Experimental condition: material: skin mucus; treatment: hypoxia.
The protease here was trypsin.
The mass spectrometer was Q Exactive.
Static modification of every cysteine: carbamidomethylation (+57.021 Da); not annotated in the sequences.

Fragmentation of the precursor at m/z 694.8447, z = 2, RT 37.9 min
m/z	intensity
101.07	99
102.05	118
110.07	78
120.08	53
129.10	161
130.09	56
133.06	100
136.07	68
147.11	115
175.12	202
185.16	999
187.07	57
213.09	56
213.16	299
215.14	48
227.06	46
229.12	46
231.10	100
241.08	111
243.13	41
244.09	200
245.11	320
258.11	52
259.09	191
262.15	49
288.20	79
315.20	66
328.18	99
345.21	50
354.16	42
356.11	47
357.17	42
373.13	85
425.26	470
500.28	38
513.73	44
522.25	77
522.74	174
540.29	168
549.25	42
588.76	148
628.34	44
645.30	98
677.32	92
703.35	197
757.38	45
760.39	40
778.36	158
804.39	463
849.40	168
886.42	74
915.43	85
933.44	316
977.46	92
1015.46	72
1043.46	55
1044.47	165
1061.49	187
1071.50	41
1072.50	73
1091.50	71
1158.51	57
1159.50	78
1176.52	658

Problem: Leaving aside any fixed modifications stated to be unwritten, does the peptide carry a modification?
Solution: Yes. Modification(s): deamidation on N3.

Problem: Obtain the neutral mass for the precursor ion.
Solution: Computed: 1387.675 Da. Method: (m/z − 1.00728) × 2.

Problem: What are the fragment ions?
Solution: 175.12 (y1) | 288.20 (y2) | 425.26 (y3) | 540.29 (y4) | 703.35 (y5) | 804.39 (y6) | 933.44 (y7) | 1061.49 (y8) | 1176.52 (y9) | 588.76 (y9++) | 645.30 (y10++) | 213.16 (b2) | 328.18 (b3) | 849.40 (b7) | 915.43 (y7-H2O) | 1044.47 (y8-NH3) | 522.25 (y8-H2O++) | 522.74 (y8-NH3++) | 1158.51 (y9-H2O) | 1159.50 (y9-NH3) | 185.16 (a2) | 213.09 (int ET-H2O) | 229.12 (int IN(deam)) | 231.10 (int ET) | 244.09 (int N(deam)Q) | 258.11 (int QE) | 357.17 (int IN(deam)Q) | 373.13 (int N(deam)QE) | 101.07 (immonium Q) | 102.05 (immonium E) | 110.07 (immonium H) | 136.07 (immonium Y)

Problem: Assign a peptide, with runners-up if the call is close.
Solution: VIN(deam)QETYDHIR
P(correct): 99%
Close rivals: nothing close

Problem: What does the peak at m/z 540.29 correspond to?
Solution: Identity of m/z 540.29: y4 - the last 4 residues (DHIR), charge 1+.

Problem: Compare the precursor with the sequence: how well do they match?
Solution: m/z (calc) = 694.8439; error = +1.2 ppm.

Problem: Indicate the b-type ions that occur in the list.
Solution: b2, b3 and b7.